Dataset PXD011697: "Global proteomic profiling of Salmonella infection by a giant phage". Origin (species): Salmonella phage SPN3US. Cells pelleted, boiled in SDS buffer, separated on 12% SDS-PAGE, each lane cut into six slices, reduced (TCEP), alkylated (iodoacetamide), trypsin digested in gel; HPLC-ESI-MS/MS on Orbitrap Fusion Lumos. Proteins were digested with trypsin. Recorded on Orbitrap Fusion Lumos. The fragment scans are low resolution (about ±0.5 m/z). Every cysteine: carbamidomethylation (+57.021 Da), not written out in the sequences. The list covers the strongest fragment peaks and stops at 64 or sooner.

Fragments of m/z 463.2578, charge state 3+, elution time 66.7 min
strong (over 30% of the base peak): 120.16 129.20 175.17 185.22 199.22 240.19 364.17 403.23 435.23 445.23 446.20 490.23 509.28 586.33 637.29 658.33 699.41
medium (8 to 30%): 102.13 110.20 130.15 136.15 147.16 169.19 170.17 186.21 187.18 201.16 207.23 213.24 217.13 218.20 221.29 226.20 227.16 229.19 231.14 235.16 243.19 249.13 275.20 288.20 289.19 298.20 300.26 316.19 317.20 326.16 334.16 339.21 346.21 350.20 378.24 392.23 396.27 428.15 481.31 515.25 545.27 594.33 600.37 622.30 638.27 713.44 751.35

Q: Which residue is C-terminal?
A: K, that is, lysine.

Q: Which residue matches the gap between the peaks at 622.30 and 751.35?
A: Gap of 129.05 observed, consistent with residue mass 129.04 for glutamate (E).

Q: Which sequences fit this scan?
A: LPQLGIEFSGAGAK
P(correct): 99%
Alternatives: none close

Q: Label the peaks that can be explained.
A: 120.16 immonium F | 147.16 y1 | 275.20 y3 | 339.21 b3 | 346.21 y4 | 403.23 y5 | 435.23 b4-NH3 | 481.31 a5 | 490.23 y6 | 509.28 b5 | 594.33 a6 | 622.30 b6 | 637.29 y7 | 638.27 y7 13C | 751.35 b7

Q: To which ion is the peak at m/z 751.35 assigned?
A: The ion b7 accounts for m/z 751.35: the first 7 residues (LPQLGIE), charge 1+.

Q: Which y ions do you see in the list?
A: y1, y3, y4, y5, y6 and y7.